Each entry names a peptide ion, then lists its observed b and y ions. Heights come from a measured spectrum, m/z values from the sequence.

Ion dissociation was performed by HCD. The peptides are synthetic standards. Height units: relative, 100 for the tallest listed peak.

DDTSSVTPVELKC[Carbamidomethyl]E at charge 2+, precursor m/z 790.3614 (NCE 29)
148.0604		7 y1
231.0612		19 b2
308.0911		37 y2
332.1089		25 b3
419.1409		6 b4
436.1860		52 y3
437.7206		4 y7 2+
488.2444		3 y8 2+
506.1729		6 b5
537.7786		3 y9 2+
549.2701		30 y4
605.2413		9 b6
624.8107		3 y11 2+
678.3127		23 y5
706.2890		16 b7
777.3811		4 y6
874.4339		100 y7
975.4816		61 y8
1031.4528		2 b10
1074.5499		30 y9
1161.5820		15 y10
1248.6140		10 y11

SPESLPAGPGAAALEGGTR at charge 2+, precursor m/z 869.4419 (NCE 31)
175.1190		2 y1
185.0921		7 b2
276.1666		1 y2
314.1347		12 b3
390.2096		6 y4
401.1667		15 b4
423.2274		1 y9 2+
500.2645		3 y11 2+
514.2507		7 b5
519.2521		2 y5
528.7753		2 y12 2+
564.2938		1 y13 2+
611.3035		1 b6
612.8202		20 y14 2+
632.3362		2 y6
669.3622		3 y15 2+
682.3406		1 b7
703.3734		4 y7
712.8782		1 y16 2+
739.3621		1 b8
774.4105		5 y8
825.9259		1 y18 2+
845.4476		2 y9
902.4690		2 y10
999.5218		14 y11
1056.5432		15 y12
1127.5803		7 y13
1224.6332		100 y14
1337.7172		3 y15
1424.7493		3 y16
1553.7919		1 y17

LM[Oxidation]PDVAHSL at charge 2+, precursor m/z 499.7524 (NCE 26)
110.0706		1 Imm-H
132.1019		1 y1
219.1339		2 y2
261.1267		35 b2
356.1928		6 y3
369.6927		9 y7 2+
390.6891		1 b7 2+
427.2299		3 y4
434.2051		2 b8 2+
443.2104		7 y8 2+
526.2984		4 y5
641.3253		2 y6
643.3120		1 b6
738.3781		100 y7
780.3709		1 b7
885.4135		1 y8

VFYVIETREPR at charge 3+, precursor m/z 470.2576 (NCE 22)
175.1190		1 y1
247.1441		12 b2
272.1717		7 y2
329.6852		2 y5 2+
394.2065		1 y6 2+
410.2074		2 b3
450.7485		5 y7 2+
500.2827		12 y8 2+
509.2758		1 b4
581.8144		100 y9 2+
655.3486		27 y10 2+

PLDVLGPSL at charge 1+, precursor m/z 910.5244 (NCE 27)
211.1441		4 b2
219.1339		1 y2
316.1867		20 y3
326.1711		43 b3
373.2082		22 y4
425.2395		85 b4
486.2922		43 y5
538.3235		100 b5
585.3607		9 y6
595.3450		52 b6
692.3978		5 b7
700.3876		5 y7
779.4298		16 b8
813.4716		1 y8

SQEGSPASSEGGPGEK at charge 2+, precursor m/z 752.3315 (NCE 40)
147.1128		6 y1
216.0979		100 b2
276.1554		6 y2
333.1768		5 y3
345.1405		17 b3
402.1619		5 b4
424.1932		4 y9 2+
430.2296		53 y4
487.2511		33 y5
508.2382		12 y11 2+
544.2725		62 y6
586.2467		4 b6
673.3151		19 y7
760.3472		25 y8
847.3792		42 y9
918.4163		15 y10
1015.4691		99 y11
1102.5011		11 y12
1159.5226		20 y13
1288.5652		12 y14

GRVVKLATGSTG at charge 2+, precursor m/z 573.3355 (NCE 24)
177.0870		12 y2
214.1299		9 b2
264.1190		7 y3
321.1405		5 y4
412.2667		27 b4
413.2689		30 b8 2+
422.1881		29 y5
441.7796		11 b9 2+
485.2956		64 b10 2+
493.2253		25 y6
535.8195		100 b11 2+
540.3616		28 b5
544.8248		8 y11 2+
606.3093		12 y7
653.4457		34 b6
724.4828		48 b7
734.4043		6 y8
825.5305		12 b8
833.4727		8 y9
882.5519		18 b9
932.5411		11 y10
969.5840		12 b10

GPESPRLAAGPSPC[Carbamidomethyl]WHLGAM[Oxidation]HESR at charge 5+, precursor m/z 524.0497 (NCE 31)
155.0815		42 b2
175.1190		4 y1
262.1510		20 y2
264.6299		6 y4 2+
284.1241		12 b3
338.1476		3 y5 2+
351.8347		4 y9 3+
371.1561		5 b4
391.1936		12 y3
402.1769		8 y7 2+
440.2378		6 b9 2+
458.7189		8 y8 2+
468.7485		5 b10 2+
499.5556		58 y12 3+
527.2484		18 y9 2+
528.2525		19 y4
528.5662		7 y13 3+
560.9172		17 y14 3+
579.9243		6 y15 3+
620.2880		18 y10 2+
624.3054		3 b18 3+
624.3100		3 b6
700.3033		21 y11 2+
748.8297		100 y12 2+
778.3724		5 y21 3+
792.3458		28 y13 2+
803.3464		25 y7
808.4312		4 b8
821.3866		3 y22 3+
840.8721		12 y14 2+
869.3829		5 y15 2+
879.4683		6 b9
916.4305		13 y8
936.4897		6 b10
1053.4894		8 y9